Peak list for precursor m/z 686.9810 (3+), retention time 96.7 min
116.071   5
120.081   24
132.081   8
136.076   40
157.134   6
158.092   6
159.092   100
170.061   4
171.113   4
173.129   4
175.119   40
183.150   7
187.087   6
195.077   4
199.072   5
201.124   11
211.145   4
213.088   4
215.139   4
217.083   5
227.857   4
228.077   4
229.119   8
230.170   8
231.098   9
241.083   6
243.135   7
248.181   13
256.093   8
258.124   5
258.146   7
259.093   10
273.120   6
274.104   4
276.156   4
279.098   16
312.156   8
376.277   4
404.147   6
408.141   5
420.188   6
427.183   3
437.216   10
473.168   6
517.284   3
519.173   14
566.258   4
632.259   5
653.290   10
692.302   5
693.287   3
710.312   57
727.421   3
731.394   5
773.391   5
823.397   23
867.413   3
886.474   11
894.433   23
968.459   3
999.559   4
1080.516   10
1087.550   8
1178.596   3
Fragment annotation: imm F (120.081), imm Y (136.076), y1-NH3 (158.092), imm W (159.092), IG internal (171.113), SL-CO internal (173.129), y1 (175.119), ES-H2O internal (199.072), SL internal (201.124), LE-CO internal (215.139), ES internal (217.083), DL internal (229.119), a2 (231.098), b2-H2O (241.083), LE internal (243.135), GSE-H2O internal (256.093), WA internal (258.124), IGS internal (258.146), b2 (259.093), y2-NH3 (273.120), GSE internal (274.104), YD internal (279.098), b3-H2O (404.147), EYD internal (408.141), y3-NH3 (420.188), y3 (437.216), b4-H2O (519.173), y4 (566.258), b5-H2O (632.259), y5 (653.290), y6-H2O (692.302), y6-NH3 (693.287), y6 (710.312), y7 (823.397), y8 (894.433), y9 (1080.516)
Peptide call: EEYDLESLWAIGSEFDR (prob. 0.99)
PTMs: none | Intensity explained: 77% | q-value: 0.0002 | Precursor neutral mass: 2057.921 Da

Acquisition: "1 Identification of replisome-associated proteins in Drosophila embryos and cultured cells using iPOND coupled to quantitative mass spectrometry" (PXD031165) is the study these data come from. The sample comes from Drosophila melanogaster. Sample details: extract: iPOND streptavidin pull-down of EdU-labelled nascent chromatin; multiplexed conditions: EdU pulse and thymidine chase replicates. Digestion enzyme: trypsin. Fragmentation technique: HCD.